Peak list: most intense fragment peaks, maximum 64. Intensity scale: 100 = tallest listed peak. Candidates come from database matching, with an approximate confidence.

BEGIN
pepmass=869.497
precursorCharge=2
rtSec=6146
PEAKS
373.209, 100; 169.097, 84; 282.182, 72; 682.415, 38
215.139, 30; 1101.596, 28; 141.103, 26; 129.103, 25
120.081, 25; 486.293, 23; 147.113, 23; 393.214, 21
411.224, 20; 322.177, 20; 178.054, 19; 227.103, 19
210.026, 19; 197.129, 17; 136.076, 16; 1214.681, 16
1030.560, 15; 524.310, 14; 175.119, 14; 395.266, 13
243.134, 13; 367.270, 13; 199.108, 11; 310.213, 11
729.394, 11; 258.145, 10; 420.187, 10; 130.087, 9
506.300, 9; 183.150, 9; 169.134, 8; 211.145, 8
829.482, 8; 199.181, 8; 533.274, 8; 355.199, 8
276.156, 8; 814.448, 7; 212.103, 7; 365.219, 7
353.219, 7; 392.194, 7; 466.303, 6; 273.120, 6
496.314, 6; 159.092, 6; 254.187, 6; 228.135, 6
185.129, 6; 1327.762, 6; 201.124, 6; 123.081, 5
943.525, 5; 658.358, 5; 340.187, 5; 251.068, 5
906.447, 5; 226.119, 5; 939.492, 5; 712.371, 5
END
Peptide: ELPALIASNFPVLPEK 99%
Modifications: none; Molecular formula: C82H132N18O23; Calculated mass: 1736.9713 Da; Matched intensity: 80%; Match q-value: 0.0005; Residues the ladder does not order: E1-L2, P11-V12
Annotated peaks:
120.081 → F immonium
129.103 → y1-H2O+
130.087 → y1-NH3+
141.103 → int(PA-CO)
147.113 → y1+
169.097 → int(PA)
169.134 → int(PV-CO)
183.150 → int(LP-CO)
185.129 → int(AL)
197.129 → int(PV)
199.108 → int(PE-CO)
211.145 → int(LP)
215.139 → a2+
227.103 → int(PE)
243.134 → b2+
258.145 → y2-H2O+
273.120 → int(ASN)
276.156 → y2+
282.182 → int(LPA)
310.213 → int(PVL)
322.177 → b3-H2O+
340.187 → b3+
355.199 → y3-H2O+
373.209 → y3+
393.214 → b4-H2O+
395.266 → int(LPAL)
411.224 → b4+
420.187 → int(ASNF)
466.303 → int(PALIA)
486.293 → y4+
496.314 → a5+
506.300 → b5-H2O+
524.310 → b5+
682.415 → y6+
829.482 → y7+
943.525 → y8+
1030.560 → y9+
1101.596 → y10+
1214.681 → y11+
1327.762 → y12+

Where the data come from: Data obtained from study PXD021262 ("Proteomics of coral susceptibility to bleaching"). Conditions of this sample: organism: Montipora capitata; material: coral tissue and skeletal matrix. Proteins were cut into peptides with trypsin. Which instrument and fragmentation? Q Exactive and HCD.